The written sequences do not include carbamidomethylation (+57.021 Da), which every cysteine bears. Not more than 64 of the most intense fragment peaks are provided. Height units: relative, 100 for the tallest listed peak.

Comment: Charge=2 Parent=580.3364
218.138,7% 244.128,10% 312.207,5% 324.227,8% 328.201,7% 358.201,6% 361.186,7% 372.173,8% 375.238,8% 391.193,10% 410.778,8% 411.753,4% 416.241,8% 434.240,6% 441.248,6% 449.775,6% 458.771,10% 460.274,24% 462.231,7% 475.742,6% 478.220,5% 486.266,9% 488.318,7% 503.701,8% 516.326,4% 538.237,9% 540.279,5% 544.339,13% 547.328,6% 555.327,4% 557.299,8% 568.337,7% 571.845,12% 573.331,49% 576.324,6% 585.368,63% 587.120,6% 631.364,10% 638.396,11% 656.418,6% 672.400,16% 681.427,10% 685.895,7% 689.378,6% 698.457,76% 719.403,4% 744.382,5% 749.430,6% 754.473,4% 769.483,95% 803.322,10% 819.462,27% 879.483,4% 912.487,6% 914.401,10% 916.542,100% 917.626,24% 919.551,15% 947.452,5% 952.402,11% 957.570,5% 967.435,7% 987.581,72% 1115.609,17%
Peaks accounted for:
| m/z | ion |
|---|---|
| 375.238 | y3 +LSR |
| 488.318 | y4 +L |
| 585.368 | y5 +P |
| 698.457 | y6 +L |
| 769.483 | y7 +A |
| 916.542 | y8 +F |
| 987.581 | y9 +A |
| 244.128 | b3 +TAA |
| 391.193 | b4 +F |
| 462.231 | b5 +A |
| 358.201 | y3-NH3 |
| 568.337 | y5-NH3 |
| 681.427 | y6-NH3 |
| 449.775 | y8-H2O++ |
| 557.299 | b6-H2O |
| 434.240 | a5 |
| 324.227 | internal LPL |
| 361.186 | internal AAFA |
Best hit: TAAFALPLLSR
Conf.: almost certain
Could also be: none
Explained intensity: 53% | Bond coverage: 7 of 10 | Observed mass: 1158.658 Da

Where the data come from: Proteins were subjected to digestion with trypsin. Instrument: timsTOF Pro.